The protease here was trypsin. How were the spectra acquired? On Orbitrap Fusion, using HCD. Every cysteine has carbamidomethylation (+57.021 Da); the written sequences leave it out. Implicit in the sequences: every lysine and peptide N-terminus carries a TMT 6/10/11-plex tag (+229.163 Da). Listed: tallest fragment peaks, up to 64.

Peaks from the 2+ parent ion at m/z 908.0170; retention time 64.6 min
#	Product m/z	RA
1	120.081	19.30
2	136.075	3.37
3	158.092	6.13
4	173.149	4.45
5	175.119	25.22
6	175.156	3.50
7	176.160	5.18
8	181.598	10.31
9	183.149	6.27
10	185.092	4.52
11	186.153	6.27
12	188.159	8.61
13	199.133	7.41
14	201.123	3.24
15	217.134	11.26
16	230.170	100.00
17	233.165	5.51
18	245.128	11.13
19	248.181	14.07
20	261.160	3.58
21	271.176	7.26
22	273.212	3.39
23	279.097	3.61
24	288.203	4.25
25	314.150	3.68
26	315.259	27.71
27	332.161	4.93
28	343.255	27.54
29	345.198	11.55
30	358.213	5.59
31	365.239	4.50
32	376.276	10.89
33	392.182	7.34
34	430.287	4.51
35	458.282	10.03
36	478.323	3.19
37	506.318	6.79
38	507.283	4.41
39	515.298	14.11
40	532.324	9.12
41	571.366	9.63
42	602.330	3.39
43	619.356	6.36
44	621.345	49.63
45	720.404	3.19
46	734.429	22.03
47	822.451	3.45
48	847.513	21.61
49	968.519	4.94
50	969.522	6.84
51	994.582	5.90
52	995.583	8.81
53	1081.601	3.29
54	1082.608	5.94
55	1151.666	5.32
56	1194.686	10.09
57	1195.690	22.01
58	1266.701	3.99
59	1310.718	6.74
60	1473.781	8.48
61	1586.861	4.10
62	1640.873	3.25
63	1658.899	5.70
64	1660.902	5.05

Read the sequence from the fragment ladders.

The precursor m/z of 908.0170 at charge 2+ translates to a neutral mass of 1814.019 Da.

y series | from C-terminus | start H2O + H+ (19.018):
y1 175.119: +156.101 = R
y2 288.203: +113.084 = L/I
y4 532.324: +244.121 = possibly F + P, or L/I + M
y5 619.356: +87.032 = S
y6 720.404: +101.048 = T
y8 968.519: +248.115 = possibly F + T
y9 1081.601: +113.082 = L/I
y10 1194.686: +113.085 = L/I
Going from the last y ion to the whole peptide (MH+): 620.34 = a gap of unknown composition

From the N-terminus, the b series, with one proton (1.007) as its origin:
b1 343.255: +342.248 = L/I with the terminal +229.16
b2 506.318: +163.063 = Y
b3 621.345: +115.027 = D
b4 734.429: +113.084 = L/I
b5 847.513: +113.084 = L/I
b6 994.582: +147.069 = F

Between the cleavages of b 994.582 and y 720.404, by the precursor mass: 101.05 = T

Together the steps give LYDLLFTTS[244.121]LR, with each open stretch written as its mass. Read L as L or I.

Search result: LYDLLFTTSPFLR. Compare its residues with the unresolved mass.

PF accounts for the 244.121 gap (calc. 244.121).
Total: 1814.018 Da calculated, 1814.019 Da from the precursor.

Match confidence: 99%
Matched peaks:
- imm(F), 120.08
- imm(Y), 136.08
- y1-NH3, 158.09
- y1, 175.12
- int(SP), 185.09
- int(PF-CO), 217.13
- whole tag, 230.17
- int(LF-CO), 233.17
- int(PF), 245.13
- int(LF), 261.16
- y2-NH3, 271.18
- int(YD), 279.10
- y2, 288.20
- int(SPF-H2O), 314.15
- a1, 315.26
- int(SPF), 332.16
- b1, 343.26
- int(PFL), 358.21
- int(YDL), 392.18
- a2, 478.32
- b2, 506.32
- y4-NH3, 515.30
- y4, 532.32
- y5-NH3, 602.33
- y5, 619.36
- b3, 621.35
- y6, 720.40
- b4, 734.43
- b5, 847.51
- y8, 968.52
- b6, 994.58
- y9, 1081.60
- y10, 1194.69